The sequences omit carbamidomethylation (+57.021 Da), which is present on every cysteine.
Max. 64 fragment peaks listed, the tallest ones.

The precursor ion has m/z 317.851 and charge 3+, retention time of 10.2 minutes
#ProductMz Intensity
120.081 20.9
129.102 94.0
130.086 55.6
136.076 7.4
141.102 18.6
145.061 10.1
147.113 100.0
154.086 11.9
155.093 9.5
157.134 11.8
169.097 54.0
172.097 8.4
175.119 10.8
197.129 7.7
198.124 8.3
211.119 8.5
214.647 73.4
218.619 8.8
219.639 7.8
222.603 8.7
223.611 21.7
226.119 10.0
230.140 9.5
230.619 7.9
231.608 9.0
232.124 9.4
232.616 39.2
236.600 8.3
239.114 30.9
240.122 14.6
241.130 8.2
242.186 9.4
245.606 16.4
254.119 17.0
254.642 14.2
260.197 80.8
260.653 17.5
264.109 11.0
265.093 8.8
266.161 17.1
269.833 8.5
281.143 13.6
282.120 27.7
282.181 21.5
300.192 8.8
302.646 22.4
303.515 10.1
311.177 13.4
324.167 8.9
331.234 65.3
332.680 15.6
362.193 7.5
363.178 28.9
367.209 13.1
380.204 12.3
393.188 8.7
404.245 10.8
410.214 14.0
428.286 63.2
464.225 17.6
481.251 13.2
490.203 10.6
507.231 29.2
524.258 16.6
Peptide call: [Carbamyl]-THKNPALK (confidence 99%)
Chemical formula: C41H70N14O12 | Explained intensity: 62% | Taxon: Homo sapiens | Precursor neutral mass: 950.531 Da
Ions assigned:
m/z 147.113: y1+
m/z 260.197: y2+
m/z 331.234: y3+
m/z 428.286: y4+
m/z 214.647: y4++
m/z 404.245: y7++
m/z 269.833: y7+++
m/z 145.061: b1+
m/z 282.120: b2+
m/z 410.214: b3+
m/z 524.258: b4+
m/z 129.102: y1-H2O+
m/z 130.086: y1-NH3+
m/z 242.186: y2-H2O+
m/z 264.109: b2-H2O+
m/z 393.188: b3-NH3+
m/z 507.231: b4-NH3+
m/z 254.119: b4-NH3++
m/z 302.646: b5-NH3++
m/z 141.102: internal-PA-CO
m/z 169.097: internal-PA
m/z 266.161: internal-HK
m/z 282.181: internal-PAL
m/z 380.204: internal-HKN

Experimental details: This sample is of Homo sapiens origin. Sample details: clinical group: histologically normal; time: adult; material: natural killer cells; extract: basic reversed-phase peptide fractionation; method: basic reversed-phase fractionation, LTQ Orbitrap Elite; fraction: 01. Proteolytic enzyme: trypsin. Fragmented using HCD.